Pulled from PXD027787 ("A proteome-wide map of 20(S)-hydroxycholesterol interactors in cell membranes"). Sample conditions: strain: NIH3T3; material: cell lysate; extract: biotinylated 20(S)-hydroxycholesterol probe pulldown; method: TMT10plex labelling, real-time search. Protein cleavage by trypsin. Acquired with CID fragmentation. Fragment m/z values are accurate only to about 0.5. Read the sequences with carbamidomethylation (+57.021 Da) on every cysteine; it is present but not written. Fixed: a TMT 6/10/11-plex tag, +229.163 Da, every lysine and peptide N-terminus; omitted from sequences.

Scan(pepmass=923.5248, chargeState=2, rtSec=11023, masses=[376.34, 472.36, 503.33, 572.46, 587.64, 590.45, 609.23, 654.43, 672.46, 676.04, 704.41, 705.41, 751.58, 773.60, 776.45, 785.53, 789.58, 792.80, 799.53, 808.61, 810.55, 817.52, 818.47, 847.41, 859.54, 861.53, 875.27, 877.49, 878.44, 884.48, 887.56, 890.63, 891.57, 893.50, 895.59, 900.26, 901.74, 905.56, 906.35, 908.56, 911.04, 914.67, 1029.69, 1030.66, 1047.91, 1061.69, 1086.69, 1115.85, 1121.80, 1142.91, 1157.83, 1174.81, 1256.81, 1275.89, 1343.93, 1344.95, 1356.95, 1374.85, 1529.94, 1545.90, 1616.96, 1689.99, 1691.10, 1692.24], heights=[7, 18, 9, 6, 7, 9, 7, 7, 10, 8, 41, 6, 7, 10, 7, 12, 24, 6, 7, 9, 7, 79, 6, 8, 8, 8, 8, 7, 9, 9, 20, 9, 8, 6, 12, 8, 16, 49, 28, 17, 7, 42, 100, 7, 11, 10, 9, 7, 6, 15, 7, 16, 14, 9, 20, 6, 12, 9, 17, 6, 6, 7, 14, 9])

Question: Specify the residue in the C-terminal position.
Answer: Arginine (R)

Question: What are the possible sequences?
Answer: SWSNIPFITVPLSR
Match probability: 99%
Other candidates: none

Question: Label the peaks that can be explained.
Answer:
ion	m/z
y_4	472.36
y_6	672.46
y_7	785.53
y_9	1029.69
y_10	1142.91
y_11	1256.81
y_12	1343.93
y_13	1529.94
b_2	503.33
b_3	590.45
b_4	704.41
b_5	817.52
b_7	1061.69
b_8	1174.81
b_9	1275.89
b_10	1374.85
y_6-H2O	654.43
b_3-H2O	572.46
b_5-H2O	799.53
b_8-NH3	1157.83
a_5	789.58
parent-H2O++	914.67
b_4 13C	705.41
b_5 13C	818.47
y_9 13C	1030.66
y_12 13C	1344.95

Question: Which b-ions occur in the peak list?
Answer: b2, b3, b4, b5, b7, b8, b9 and b10.

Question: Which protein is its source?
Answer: Delta-1-pyrroline-5-carboxylate synthase (Aldh18a1, Q9Z110), residues 42 to 55.

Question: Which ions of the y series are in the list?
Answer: y4, y6, y7, y9, y10, y11, y12 and y13.

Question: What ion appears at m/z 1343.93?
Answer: m/z: 1343.93 | Ion: y_12 | Description: the last 12 residues (SNIPFITVPLSR), charge 1+